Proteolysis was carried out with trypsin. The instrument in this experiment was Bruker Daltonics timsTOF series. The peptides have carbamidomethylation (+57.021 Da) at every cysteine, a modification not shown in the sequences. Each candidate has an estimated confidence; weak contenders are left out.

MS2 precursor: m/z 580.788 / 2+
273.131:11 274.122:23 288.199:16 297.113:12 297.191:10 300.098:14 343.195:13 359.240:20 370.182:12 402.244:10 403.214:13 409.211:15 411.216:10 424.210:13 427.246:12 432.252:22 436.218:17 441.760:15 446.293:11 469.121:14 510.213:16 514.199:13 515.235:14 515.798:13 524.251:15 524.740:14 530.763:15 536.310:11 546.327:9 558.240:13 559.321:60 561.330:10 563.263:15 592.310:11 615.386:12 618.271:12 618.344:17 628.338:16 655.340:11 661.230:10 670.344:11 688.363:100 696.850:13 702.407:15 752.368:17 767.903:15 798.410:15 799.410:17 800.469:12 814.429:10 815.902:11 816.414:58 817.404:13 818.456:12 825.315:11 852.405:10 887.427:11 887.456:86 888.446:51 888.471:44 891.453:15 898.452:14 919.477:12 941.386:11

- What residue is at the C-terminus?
  Arginine (R)

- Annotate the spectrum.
  y2 at 288.199, y3 at 359.240, y5 at 559.321, y6 at 688.363, y7 at 816.414, y8 at 887.456, y9^2+ at 524.251, b2 at 274.122, y6-18 at 670.344, y7-18 at 798.410, y9-18^2+ at 515.235

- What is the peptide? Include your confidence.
  - LCAQEAEALR - very high

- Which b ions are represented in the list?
  b2.

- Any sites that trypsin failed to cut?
  No missed cleavages.

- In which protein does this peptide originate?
  Synemin (SYNM, O15061), residues 229 to 238.

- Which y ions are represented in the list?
  y2, y3, y5, y6, y7, y8 and y9.